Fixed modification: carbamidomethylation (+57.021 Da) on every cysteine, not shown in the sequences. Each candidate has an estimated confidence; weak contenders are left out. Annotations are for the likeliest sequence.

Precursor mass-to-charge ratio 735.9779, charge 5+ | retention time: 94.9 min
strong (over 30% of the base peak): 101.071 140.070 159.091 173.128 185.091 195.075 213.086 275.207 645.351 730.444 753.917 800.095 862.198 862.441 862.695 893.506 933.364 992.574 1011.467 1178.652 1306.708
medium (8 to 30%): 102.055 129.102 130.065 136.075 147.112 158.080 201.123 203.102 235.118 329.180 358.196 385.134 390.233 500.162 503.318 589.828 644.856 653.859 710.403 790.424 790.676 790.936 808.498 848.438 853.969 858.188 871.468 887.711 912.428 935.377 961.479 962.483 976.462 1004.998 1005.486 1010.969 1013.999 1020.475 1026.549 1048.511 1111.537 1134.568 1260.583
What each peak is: 101.071 [immonium Q], 102.055 [a1], 129.102 [y1-H2O], 136.075 [immonium Y], 147.112 [y1], 159.091 [immonium W], 173.128 [SL-CO internal], 201.123 [SL internal], 203.102 [a2], 213.086 [b2-H2O], 235.118 [PH internal], 275.207 [y2], 329.180 [NIT internal], 385.134 [b4-H2O], 390.233 [y3], 500.162 [b5-H2O], 503.318 [y4], 589.828 [y9 2+], 644.856 [y10-H2O 2+], 645.351 [y10-NH3 2+], 653.859 [y10 2+], 710.403 [y11 2+], 730.444 [y6], 753.917 [y12 2+], 800.095 [y20 3+], 853.969 [y14 2+], 871.468 [y22 3+], 893.506 [y7], 912.428 [b16-H2O 2+], 933.364 [b8-H2O], 976.462 [b17-H2O 2+], 992.574 [y8], 1178.652 [y9], 1260.583 [b11-H2O], 1306.708 [y10]
Proposed peptide: ETGDDYRNITLPHLESQSLSIQWVYNILDKK
Reliability: 90%
Runners-up: none
Modified residues: none; Theoretical neutral mass: 3674.8580 Da; Precursor error: -1.3 ppm; Cleavages seen: 14 of 30; Protein's organism: Homo sapiens; Residues the ladder does not order: E1-I9, T10-L11, P12-Q17, S18-L19, N26-I27

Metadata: Taxon: Homo sapiens. Sample conditions: extract: whole proteome; method: triplex SILAC (light/medium/heavy), basic reversed-phase fractionation, Q Exactive; silac mix: light lenalidomide 1 uM, medium lenalidomide 10 uM, heavy DMSO; fraction: 06. The proteins underwent trypsin digestion. Tandem mass spectra were obtained by HCD.